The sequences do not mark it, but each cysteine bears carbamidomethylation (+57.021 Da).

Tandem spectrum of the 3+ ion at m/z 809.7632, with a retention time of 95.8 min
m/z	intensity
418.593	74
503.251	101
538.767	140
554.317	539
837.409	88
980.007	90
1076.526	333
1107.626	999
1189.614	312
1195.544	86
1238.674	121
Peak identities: 1107.626 y10 | 554.317 y10²⁺ | 1238.674 y11 | 980.007 y18²⁺ | 837.409 b8 | 503.251 b10²⁺ | 1076.526 b11 | 538.767 b11²⁺ | 1189.614 b12
Interpretation: INAVAHACPAALMPGSEHLALKR, high
Modified residues: only the fixed ones; Bonds covered: 6 of 22; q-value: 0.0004

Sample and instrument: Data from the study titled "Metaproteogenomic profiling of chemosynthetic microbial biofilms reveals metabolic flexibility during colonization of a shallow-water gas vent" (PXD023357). Experimental condition: organism: microbial mat metagenome (Epsilon- and Gammaproteobacteria); material: filamentous microbial biofilm; setting: shallow-water marine gas vent, about 3 m depth; extract: total protein, Laemmli buffer and urea, in-gel trypsin digest; method: label-free nanoLC-MS/MS, C18, Q Exactive HF, data-dependent acquisition. The enzyme used for digestion was trypsin.